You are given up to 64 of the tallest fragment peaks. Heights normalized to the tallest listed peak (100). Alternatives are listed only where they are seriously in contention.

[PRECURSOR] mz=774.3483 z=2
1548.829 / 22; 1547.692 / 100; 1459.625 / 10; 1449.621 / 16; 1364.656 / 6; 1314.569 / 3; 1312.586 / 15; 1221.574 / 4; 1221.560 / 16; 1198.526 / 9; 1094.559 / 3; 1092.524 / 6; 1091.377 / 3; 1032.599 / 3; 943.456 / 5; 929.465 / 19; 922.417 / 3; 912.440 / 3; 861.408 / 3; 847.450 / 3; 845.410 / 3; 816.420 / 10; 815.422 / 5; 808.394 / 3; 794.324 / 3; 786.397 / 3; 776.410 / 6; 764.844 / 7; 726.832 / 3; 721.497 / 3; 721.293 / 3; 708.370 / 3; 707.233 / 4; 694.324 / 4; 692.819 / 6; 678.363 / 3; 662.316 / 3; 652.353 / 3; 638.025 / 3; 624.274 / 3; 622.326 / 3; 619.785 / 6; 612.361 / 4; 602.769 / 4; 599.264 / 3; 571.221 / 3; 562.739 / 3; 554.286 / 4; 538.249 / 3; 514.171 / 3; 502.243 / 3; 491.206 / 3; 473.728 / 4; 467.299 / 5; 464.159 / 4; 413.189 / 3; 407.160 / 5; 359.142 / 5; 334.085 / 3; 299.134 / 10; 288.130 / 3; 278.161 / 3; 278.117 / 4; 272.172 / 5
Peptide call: YYEYNHDLFQR
Estimated probability: 99%
Modified residues: none
Molecular formula: C72H94N18O21
Backbone bonds with an ion: 6 of 10
What each peak is:
| m/z | ion |
|---|---|
| 299.134 | a(2) |
| 538.249 | y(8)-17(2+) |
| 602.769 | y(9)-17(2+) |
| 678.363 | y(5) |
| 692.819 | y(10)(2+) |
| 815.422 | y(6) |
| 912.440 | y(7)-17 |
| 929.465 | y(7) |
| 1092.524 | y(8) |
| 1221.560 | y(9) |
| 1547.692 | parent |

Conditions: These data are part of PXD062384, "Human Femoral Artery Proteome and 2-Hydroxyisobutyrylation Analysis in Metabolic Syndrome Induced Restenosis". The sample was sourced from Homo sapiens. The study examines how metabolic syndrome relates to restenosis after stenting in peripheral arterial disease, profiling the proteome and lysine 2-hydroxyisobutyrylation (Khib) in human femoral artery tissue. Whole-proteome and Khib-modified peptide analyses were performed on restenotic vessels from patients with and without metabolic syndrome. The sample was digested using trypsin. Tandem mass spectra were obtained on timsTOF Pro. The peak lists were processed by MaxQuant, which moves fragments of known charge to their 1+ m/z.